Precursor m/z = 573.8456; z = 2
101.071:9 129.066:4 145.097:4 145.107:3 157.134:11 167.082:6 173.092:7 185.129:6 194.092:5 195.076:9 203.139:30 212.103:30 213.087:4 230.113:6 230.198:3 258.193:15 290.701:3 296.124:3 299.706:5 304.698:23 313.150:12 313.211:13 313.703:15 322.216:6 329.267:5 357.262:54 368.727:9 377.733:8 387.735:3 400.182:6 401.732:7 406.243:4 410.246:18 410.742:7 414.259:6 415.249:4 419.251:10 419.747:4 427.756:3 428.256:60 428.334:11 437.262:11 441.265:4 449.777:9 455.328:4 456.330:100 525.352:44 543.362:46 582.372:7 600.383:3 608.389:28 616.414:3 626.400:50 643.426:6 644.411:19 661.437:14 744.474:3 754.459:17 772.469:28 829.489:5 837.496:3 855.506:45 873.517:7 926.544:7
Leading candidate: [+144.1021]-LVVSTQTALA, almost certain
Chemical formula: C48[13C]3H91N12[15N]O16
Monoisotopic mass: 1145.6778 Da
Explained intensity: 60%
Backbone bonds with an ion: 8 of 9
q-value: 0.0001
Protein's organism: Bos taurus
Stretches of unproven order: L9-A10
Peak labels:
101.071 immonium Q
145.097 internal TA-28
173.092 internal TA
185.129 y2-18
203.139 y2
212.103 internal TQ-18
230.113 internal TQ
230.198 a1
258.193 b1
329.267 a2
357.262 b2
428.334 a3
456.330 b3
525.352 b4-18
543.362 b4
616.414 a5
626.400 b5-18
644.411 b5
744.474 a6
754.459 b6-18
772.469 b6
855.506 b7-18
873.517 b7
926.544 b8-18

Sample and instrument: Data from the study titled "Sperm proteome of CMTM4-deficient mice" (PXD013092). Source organism: Mus musculus. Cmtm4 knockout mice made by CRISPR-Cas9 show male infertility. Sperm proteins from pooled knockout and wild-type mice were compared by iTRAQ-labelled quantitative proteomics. Sample details: material: sperm; itraq mix: Cmtm4 knockout and wild type. Proteins were proteolysed with trypsin. The mass spectrometer used for acquisition was Q Exactive.